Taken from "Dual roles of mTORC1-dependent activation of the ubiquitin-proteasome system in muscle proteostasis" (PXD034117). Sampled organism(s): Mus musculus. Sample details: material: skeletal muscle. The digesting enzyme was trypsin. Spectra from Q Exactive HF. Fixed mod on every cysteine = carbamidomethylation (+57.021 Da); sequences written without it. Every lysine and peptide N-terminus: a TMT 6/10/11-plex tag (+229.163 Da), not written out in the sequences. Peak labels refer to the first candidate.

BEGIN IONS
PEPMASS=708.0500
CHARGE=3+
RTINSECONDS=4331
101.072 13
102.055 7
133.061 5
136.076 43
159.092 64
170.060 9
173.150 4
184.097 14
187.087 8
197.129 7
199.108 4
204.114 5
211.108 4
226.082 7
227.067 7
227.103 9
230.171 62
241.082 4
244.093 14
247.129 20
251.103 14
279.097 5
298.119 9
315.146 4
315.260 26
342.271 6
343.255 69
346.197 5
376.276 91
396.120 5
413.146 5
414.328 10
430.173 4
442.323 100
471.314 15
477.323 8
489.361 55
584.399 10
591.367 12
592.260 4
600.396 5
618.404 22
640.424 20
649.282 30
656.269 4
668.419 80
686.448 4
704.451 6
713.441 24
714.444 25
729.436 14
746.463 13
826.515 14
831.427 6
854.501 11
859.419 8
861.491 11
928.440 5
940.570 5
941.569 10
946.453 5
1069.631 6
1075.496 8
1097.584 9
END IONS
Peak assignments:
102.055 → imm(E)
230.171 → whole tag
376.276 → y1
477.323 → y2
591.367 → y3
592.260 → b3
649.282 → b4
704.451 → y4
831.427 → a6
859.419 → b6
928.440 → b7-H2O
946.453 → b7
1075.496 → b8
Call: DCSGPLSELTELNTK, fairly confident, 90%
Precursor error: +11.9 ppm | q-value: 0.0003 | Protein's organism: Mus musculus | Neutral mass: 2121.128 Da | Stretches of unproven order: D1-S3, P5-L6, L9-E11
Probable co-eluting peptide: IVPEWQDYDQEIK (3+, m/z 707.71): b2 442.323, y2 489.361, y3 618.404, b4 668.419, y4 746.463, b5 854.501, y5 861.491, b7 1097.584